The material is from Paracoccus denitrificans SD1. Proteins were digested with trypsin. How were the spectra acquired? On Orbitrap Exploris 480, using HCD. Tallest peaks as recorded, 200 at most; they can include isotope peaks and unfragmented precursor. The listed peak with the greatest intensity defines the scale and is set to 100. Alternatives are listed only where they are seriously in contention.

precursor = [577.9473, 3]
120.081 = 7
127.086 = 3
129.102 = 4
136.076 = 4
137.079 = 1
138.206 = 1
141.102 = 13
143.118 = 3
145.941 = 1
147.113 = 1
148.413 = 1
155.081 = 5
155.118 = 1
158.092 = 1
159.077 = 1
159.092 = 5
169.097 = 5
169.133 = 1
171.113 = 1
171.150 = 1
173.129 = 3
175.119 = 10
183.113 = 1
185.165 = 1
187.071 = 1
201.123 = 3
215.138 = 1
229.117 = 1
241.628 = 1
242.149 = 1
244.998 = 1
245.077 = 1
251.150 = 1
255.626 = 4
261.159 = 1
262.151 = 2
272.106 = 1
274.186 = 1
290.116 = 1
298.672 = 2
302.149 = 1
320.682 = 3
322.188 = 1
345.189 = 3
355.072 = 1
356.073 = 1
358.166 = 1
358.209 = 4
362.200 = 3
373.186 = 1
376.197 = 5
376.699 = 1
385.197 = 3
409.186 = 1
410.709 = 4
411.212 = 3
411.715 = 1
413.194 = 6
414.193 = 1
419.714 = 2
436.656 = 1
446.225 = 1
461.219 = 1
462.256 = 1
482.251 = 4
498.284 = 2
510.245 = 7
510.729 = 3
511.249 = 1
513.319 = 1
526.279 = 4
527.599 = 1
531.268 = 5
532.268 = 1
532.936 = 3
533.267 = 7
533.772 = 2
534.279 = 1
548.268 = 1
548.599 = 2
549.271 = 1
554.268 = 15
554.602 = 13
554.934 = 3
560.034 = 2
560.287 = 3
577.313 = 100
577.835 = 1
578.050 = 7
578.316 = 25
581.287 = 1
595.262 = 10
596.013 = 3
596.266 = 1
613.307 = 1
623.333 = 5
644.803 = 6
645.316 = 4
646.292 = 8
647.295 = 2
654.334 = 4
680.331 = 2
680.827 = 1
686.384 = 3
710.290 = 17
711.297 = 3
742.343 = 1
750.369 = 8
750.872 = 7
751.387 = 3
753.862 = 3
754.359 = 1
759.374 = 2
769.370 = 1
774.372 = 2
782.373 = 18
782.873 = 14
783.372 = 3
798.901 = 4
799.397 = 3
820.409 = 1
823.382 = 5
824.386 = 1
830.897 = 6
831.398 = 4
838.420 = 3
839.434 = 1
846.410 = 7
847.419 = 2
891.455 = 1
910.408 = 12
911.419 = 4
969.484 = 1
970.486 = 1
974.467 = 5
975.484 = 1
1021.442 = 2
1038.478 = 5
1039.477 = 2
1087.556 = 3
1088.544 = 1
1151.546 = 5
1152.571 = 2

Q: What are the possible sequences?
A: APGFAHLQSIDWM(+15.99)SR
Confidence: confident, 99%

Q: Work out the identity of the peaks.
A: 120.081 imm F, 127.086 int(PG-CO), 141.102 a2, 155.081 int(PG), 158.092 y1-NH3, 159.092 imm W, 169.097 b2, 173.129 int(SI-CO), 175.119 y1, 183.113 int(SI-H2O), 201.123 int(SI), 229.117 int(ID), 242.149 int(LQ), 251.150 int(HL), 262.151 y2, 302.149 int(PGF), 322.188 int(AHL), 345.189 y3-CH4SO, 373.186 b4, 409.186 y3, 413.194 int(GFAH), 414.193 int(GFAH)+i, 446.225 b9-H2O(2+), 510.245 int(PGFAH), 510.729 y8-H2O(2+), 511.249 int(PGFAH)+i, 531.268 y4-CH4SO, 532.268 y4-CH4SO+i, 554.268 y14(3+), 554.602 y14(3+)+i, 554.934 y14(3+)+2i, 560.287 b11-H2O(2+), 581.287 b6, 595.262 y4, 596.266 y4+i, 623.333 int(PGFAHL), 644.803 y10(2+), 646.292 y5-CH4SO, 647.295 y5-CH4SO+i, 680.331 y11(2+), 680.827 y11(2+)+i, 710.290 y5, 711.297 y5+i, 750.369 y13-CH4SO(2+), 750.872 y13-CH4SO(2+)+i, 753.862 y12(2+), 754.359 y12(2+)+i, 759.374 y6-CH4SO, 782.373 y13(2+), 782.873 y13(2+)+i, 783.372 y13(2+)+2i, 798.901 y14-CH4SO(2+), 799.397 y14-CH4SO(2+)+i, 823.382 y6, 824.386 y6+i, 830.897 y14(2+), 831.398 y14(2+)+i, 846.410 y7-CH4SO, 847.419 y7-CH4SO+i, 891.455 b9-H2O, 910.408 y7, 911.419 y7+i, 974.467 y8-CH4SO, 1021.442 y8-NH3, 1038.478 y8, 1039.477 y8+i, 1087.556 y9-CH4SO, 1151.546 y9